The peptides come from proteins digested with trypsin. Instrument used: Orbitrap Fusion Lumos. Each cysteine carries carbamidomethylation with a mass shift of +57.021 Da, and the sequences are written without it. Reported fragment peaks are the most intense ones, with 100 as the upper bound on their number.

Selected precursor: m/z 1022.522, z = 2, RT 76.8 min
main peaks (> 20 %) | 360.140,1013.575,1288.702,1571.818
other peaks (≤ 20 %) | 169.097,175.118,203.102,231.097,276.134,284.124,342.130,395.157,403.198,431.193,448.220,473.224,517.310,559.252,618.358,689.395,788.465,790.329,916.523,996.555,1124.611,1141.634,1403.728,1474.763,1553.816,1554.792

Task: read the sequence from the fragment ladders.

The precursor is at m/z 1022.522, its charge is 2+, and its neutral mass is 2043.029 Da.

y ions read from the C-terminal end; the starting point is water plus a proton (19.018):
y1 175.118: +156.100 = R
y? 517.310: +342.192 = possibly R + W
y? 618.358: +101.048 = T
y? 689.395: +71.037 = A
y? 788.465: +99.070 = V
y? 916.523: +128.058 = Q
y? 1013.575: +97.052 = P
y? 1141.634: +128.059 = Q
y? 1288.702: +147.068 = F
y? 1403.728: +115.026 = D
y? 1474.763: +71.035 = A
y? 1571.818: +97.055 = P
From the last y ion to the whole peptide (MH+): 472.22 = an unresolved gap

Series: b; read from: N-terminus; start: a proton (1.007):
b2 231.097: +230.090 = possibly E + T, or M + V
b3 360.140: +129.043 = E
b4 473.224: +113.084 = L/I

That gives <gap 230.090>ELPADFQPQVAT<gap 342.192>R; these steps do not settle the rest. I and L are not distinguished.

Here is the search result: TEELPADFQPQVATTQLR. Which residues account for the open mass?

230.090: TE, 230.090 by calculation
342.192: TQL, 342.190 by calculation
Peptide mass: 2043.027 Da (calculated).

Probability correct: 99%
Explained peaks: 1571.818 (y14), 1013.575 (y9), 1288.702 (y11), 360.140 (b3), 1141.634 (y10), 231.097 (b2), 1403.728 (y12), 689.395 (y6), 1474.763 (y13), 284.124 (int PAD), 559.252 (int PADFQ), 1554.792 (y14-17), 203.102 (a2), 996.555 (y9-17), 1124.611 (y10-17), 618.358 (y5), 788.465 (y7), 431.193 (int PADF), 473.224 (b4), 916.523 (y8), 517.310 (y4), 1553.816 (y14-18), 169.097 (int PA), 175.118 (y1), 342.130 (b3-18), 276.134 (int FQ)